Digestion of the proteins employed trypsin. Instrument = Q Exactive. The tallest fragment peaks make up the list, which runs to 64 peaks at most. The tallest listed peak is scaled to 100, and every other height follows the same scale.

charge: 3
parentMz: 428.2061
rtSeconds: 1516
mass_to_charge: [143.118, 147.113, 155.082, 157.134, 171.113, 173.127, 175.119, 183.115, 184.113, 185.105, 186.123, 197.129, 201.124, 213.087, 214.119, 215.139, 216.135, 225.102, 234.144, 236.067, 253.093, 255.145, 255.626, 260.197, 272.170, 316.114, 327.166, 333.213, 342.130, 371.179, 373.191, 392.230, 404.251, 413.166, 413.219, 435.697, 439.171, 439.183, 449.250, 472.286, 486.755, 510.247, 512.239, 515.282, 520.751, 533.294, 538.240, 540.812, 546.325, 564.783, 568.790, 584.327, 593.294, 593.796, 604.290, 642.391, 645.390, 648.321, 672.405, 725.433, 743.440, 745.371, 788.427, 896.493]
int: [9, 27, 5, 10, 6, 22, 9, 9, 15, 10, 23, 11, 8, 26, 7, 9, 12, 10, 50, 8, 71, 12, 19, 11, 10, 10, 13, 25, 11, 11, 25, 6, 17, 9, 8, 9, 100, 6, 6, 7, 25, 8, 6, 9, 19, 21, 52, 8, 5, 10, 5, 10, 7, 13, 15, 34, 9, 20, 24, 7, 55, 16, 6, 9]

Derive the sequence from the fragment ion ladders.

In neutral form, the 3+ precursor at m/z 428.2061 has a mass of 1281.596 Da.

y ladder from the C-terminus, baseline water + proton = 19.018:
y1 147.113: +128.095 = K
y2 234.144: +87.031 = S
y3 333.213: +99.069 = V
y4 404.251: +71.038 = A
y5 533.294: +129.043 = E
y6 648.321: +115.027 = D
y7 745.371: +97.050 = P
MH+ exceeds the last y ion by 537.23, corresponding to an open gap

b series | from N-terminus | start H+ (1.007):
b2 253.093: +252.086 = a gap, perhaps D + H
b3 439.171: +186.078 = W
b4 538.240: +99.069 = V

Sequence with mass gaps: <gap 252.086>WVPDEAVSK.

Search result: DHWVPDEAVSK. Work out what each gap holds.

The gap of 252.086 is DH, calculated 252.086.
Total: 1281.599 Da calculated, 1281.596 Da from the precursor.

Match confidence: 99%
Fragment ions:
- y1+ +K, 147.113
- y2+ +S, 234.144
- y3+ +V, 333.213
- y4+ +A, 404.251
- y5+ +E, 533.294
- y6+ +D, 648.321
- y7+ +P, 745.371
- y7++, 373.191
- b2+ +DH, 253.093
- b3+ +W, 439.171
- b4+ +V, 538.240
- y2-H2O+, 216.135
- y5-H2O+, 515.282
- a4+, 510.247
- int(AV-CO), 143.118
- int(AV), 171.113
- int(VP), 197.129
- int(PD), 213.087
- int(DEA), 316.114
- int(PDE), 342.130
- int(PDEA), 413.166
- int(PDEAV), 512.239